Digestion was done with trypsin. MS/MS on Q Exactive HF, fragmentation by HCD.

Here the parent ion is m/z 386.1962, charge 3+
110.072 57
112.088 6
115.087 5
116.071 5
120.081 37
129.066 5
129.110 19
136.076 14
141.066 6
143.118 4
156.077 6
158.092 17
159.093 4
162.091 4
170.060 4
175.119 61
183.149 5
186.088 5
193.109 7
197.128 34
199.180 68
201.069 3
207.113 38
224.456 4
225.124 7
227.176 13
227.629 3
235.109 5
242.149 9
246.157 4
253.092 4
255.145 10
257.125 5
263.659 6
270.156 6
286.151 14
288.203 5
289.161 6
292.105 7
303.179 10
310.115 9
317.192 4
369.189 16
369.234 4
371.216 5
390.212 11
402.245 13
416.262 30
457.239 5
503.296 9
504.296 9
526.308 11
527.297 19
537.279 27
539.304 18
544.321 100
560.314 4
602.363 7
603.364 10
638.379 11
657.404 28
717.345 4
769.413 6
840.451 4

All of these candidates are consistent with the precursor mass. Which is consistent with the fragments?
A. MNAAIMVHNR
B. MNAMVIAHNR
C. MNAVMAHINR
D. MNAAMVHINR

(D)

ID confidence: near certain
Annotated peaks:
m/z 110.072: H immonium
m/z 112.088: R-NH3 immonium
m/z 158.092: y1-NH3
m/z 175.119: y1
m/z 257.125: int NAA
m/z 270.156: y4²⁺
m/z 289.161: y2
m/z 402.245: y3
m/z 539.304: y4
m/z 638.379: y5
m/z 769.413: y6
m/z 840.451: y7